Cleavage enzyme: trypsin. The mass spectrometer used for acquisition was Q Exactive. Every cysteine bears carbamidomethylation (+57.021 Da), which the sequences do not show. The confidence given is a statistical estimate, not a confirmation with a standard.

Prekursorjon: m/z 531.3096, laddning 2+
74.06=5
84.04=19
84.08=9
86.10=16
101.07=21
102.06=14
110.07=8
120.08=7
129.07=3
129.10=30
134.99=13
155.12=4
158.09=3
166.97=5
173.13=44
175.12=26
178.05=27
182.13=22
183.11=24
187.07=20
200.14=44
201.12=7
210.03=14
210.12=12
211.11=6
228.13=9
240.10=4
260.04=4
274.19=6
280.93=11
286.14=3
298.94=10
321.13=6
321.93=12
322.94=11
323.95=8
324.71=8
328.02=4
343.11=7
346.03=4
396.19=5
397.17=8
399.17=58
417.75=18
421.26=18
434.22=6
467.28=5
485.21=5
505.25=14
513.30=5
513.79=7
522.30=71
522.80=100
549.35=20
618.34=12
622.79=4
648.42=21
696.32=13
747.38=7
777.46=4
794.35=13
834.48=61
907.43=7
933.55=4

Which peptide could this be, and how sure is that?
QVGEVKFVR (confidence 99%)

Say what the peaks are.
y(1)+ (175.12), y(2)+ (274.19), y(3)+ (421.26), y(4)+ (549.35), y(5)+ (648.42), y(5)++ (324.71), y(6)+ (777.46), y(7)+ (834.48), y(7)++ (417.75), y(8)+ (933.55), y(8)++ (467.28), b(2)+ (228.13), y(1)-NH3+ (158.09), b(2)-H2O+ (210.12), b(2)-NH3+ (211.11), b(4)-H2O+ (396.19), b(4)-NH3+ (397.17), a(1)+ (101.07), a(2)+ (200.14), precursor-H2O++ (522.30), precursor-NH3++ (522.80), GE internal (187.07), VGE internal (286.14), imm(E-H2O) (84.04), imm(K-NH3) (84.08), imm(E) (102.06), imm(F) (120.08)

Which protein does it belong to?
Splicing regulatory glutamine/lysine-rich protein 1 (SREK1, Q8WXA9, Homo sapiens), residues 89 to 97; the same sequence is also encoded elsewhere (other genes: 1).